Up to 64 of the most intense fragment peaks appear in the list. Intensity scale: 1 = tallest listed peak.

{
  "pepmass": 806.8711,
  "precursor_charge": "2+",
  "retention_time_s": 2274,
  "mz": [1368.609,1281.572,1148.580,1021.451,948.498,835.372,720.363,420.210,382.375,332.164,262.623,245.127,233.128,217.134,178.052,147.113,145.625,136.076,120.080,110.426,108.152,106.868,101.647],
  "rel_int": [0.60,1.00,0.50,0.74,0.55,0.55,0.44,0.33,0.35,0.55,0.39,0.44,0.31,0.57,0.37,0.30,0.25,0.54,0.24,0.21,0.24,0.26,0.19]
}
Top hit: FPSPYWDNVSDSAK
Estimated confidence: 0.99
Could also be: none in contention
Chemical formula: C74H101N17O24 | Protein match: Serine/threonine-protein kinase DCLK1 (DCLK1, O15075) | Species: Homo sapiens | Observed mass: 1611.728 Da
Matched peaks:
y(1): 147.113
y(4): 420.210
y(7): 720.363
y(8): 835.372
y(9): 1021.451
y(11): 1281.572
y(12): 1368.609
b(2): 245.127
b(3): 332.164
a(2): 217.134
imm(F): 120.080
imm(Y): 136.076

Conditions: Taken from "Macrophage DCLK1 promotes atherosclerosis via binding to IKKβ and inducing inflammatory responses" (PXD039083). Sample: Homo sapiens. The study asks how macrophage DCLK1 promotes atherosclerosis. Proteins binding DCLK1 were identified by anti-Flag co-immunoprecipitation from 293T cells transfected with Flag-DCLK1, with IgG as negative control, followed by LC-MS/MS. Recorded for this sample: strain: HEK293T; material: cell lysate immunoprecipitate; genotype: Flag-DCLK1 overexpression; extract: co-immunoprecipitation. The sample was digested using trypsin. How were the spectra acquired? On Q Exactive Plus, using HCD.